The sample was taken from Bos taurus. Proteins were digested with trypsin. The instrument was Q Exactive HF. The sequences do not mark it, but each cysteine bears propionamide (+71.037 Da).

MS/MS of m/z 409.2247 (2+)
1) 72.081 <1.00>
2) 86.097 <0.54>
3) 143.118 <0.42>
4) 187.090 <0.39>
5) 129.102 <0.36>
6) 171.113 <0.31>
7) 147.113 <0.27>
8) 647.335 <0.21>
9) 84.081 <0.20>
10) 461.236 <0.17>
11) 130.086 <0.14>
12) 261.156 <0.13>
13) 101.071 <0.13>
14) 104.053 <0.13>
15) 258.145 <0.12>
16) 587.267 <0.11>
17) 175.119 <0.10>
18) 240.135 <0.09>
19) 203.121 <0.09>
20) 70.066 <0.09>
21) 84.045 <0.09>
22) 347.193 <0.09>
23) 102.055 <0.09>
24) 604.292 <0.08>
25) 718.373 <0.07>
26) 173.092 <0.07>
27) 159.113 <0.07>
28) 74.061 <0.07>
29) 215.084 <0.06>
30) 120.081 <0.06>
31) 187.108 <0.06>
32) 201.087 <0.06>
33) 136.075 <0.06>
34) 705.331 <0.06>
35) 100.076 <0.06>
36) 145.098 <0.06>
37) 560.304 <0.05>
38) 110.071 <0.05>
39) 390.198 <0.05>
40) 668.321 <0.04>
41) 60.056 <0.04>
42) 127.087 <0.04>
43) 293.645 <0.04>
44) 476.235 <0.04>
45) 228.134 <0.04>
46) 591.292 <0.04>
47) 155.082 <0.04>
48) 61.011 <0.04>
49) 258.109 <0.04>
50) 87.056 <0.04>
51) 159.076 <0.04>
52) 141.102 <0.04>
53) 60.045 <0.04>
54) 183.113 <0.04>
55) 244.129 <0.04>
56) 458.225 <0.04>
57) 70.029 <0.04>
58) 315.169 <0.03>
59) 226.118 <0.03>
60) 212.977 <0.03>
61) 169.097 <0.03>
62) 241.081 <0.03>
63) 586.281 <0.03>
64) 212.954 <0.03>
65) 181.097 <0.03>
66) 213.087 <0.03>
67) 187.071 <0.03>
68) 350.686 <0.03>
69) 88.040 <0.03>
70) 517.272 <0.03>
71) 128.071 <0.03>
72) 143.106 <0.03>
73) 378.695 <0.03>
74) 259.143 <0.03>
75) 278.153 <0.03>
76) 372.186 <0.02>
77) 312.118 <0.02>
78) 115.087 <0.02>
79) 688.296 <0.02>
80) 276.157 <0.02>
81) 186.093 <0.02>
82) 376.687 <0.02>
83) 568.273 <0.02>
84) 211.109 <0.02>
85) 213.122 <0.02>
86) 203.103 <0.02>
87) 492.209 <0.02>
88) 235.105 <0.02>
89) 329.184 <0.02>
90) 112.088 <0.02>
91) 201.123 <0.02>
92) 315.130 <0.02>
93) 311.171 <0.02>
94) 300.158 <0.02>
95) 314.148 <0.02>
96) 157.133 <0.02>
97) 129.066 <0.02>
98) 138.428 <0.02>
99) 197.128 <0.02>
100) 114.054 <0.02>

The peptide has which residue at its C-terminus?
Lysine, i.e. K.

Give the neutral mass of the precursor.
816.435 Da, calculated as (m/z − 1.00728) × 2.

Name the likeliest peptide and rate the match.
VASVAENK (confidence 0.99)

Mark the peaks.
60.045 (imm S), 72.081 (imm V), 84.045 (imm E-H2O), 84.081 (imm K-NH3), 87.056 (imm N), 102.055 (imm E), 129.102 (y1-H2O), 130.086 (y1-NH3), 143.118 (a2), 147.113 (y1), 171.113 (b2), 240.135 (b3-H2O), 244.129 (y2-NH3), 258.145 (b3), 261.156 (y2), 300.158 (int(VAE)), 315.130 (int(AEN)), 315.169 (y6-H2O^2), 329.184 (int(ASVA)), 350.686 (y7-H2O^2), 372.186 (y3-H2O), 390.198 (y3), 461.236 (y4), 560.304 (y5), 647.335 (y6), 718.373 (y7)